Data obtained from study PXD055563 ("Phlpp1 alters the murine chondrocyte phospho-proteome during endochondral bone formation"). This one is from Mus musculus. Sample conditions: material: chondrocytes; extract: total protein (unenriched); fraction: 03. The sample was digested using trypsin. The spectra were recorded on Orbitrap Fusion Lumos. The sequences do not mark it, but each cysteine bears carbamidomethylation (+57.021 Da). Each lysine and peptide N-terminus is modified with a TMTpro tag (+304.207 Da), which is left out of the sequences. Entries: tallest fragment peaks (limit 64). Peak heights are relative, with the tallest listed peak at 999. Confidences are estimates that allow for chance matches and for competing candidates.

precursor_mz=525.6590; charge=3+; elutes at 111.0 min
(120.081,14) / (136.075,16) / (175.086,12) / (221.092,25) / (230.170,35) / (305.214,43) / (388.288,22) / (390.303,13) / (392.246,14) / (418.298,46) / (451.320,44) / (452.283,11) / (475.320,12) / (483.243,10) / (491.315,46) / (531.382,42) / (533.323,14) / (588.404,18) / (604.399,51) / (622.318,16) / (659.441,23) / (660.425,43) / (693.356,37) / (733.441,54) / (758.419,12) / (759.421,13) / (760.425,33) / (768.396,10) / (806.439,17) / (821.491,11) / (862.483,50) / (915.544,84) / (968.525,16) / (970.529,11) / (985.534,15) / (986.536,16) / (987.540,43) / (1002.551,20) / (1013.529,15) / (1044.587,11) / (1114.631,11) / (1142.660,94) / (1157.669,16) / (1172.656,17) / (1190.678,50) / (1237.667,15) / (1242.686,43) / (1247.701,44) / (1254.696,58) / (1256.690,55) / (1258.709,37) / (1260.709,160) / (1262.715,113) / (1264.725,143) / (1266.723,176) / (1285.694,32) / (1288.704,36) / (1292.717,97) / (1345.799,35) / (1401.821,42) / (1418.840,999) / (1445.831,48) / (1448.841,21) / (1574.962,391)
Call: LIEILSEK with a sodium ion in place of a proton (+21.982 Da) (unlocalised), about even
Precursor neutral mass: 1573.955 Da
Ions assigned:
305.214 → tag ion
390.303 → a1
418.298 → b1
451.320 → y1
531.382 → b2
660.425 → b3
915.544 → y5
1044.587 → y6
1157.669 → y7
1574.962 → p